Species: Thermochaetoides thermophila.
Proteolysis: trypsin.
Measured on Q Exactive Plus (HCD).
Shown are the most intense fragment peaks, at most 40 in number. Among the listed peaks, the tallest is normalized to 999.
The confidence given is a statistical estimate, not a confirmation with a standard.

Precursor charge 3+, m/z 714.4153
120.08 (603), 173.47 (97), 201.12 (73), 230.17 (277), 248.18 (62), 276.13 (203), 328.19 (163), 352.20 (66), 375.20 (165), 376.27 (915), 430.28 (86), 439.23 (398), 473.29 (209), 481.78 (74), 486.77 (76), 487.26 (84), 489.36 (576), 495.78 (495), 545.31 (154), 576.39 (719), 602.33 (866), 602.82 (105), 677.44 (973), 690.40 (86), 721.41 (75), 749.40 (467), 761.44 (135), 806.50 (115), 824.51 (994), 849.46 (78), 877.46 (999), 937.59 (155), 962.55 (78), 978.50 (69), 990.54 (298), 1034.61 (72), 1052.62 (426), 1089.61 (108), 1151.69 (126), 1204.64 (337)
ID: [+229.1629]-KDEFQLVDIFTSLK[+229.1629], 55%; else K[+229.1629]DEFQLVDIFTSLK[+229.1629], 45%
Localization is not certain.
Source protein: Uncharacterized protein (CTHT_0020030, G0S382) | Position in protein: 504-517
Assignments for the first candidate:
120.08 603 imm F
173.47 97 ?
201.12 73 int(SL)
230.17 277 tag ion
248.18 62 ?
276.13 203 int(FQ)
328.19 163 int(LVD)
352.20 66 ?
375.20 165 b4++
376.27 915 y1
430.28 86 ?
439.23 398 b5++
473.29 209 b2
481.78 74 ?
486.77 76 b6-H2O++
487.26 84 b6-NH3++
489.36 576 y2
495.78 495 b6++
545.31 154 b7++
576.39 719 y3
602.33 866 b3
602.82 105 b8++
677.44 973 y4
690.40 86 ?
721.41 75 a4
749.40 467 b4
761.44 135 y11-H2O++
806.50 115 y5-H2O
824.51 994 y5
849.46 78 a5
877.46 999 b5
937.59 155 y6
962.55 78 a6
978.50 69 ?
990.54 298 b6
1034.61 72 y7-H2O
1052.62 426 y7
1089.61 108 b7
1151.69 126 y8
1204.64 337 b8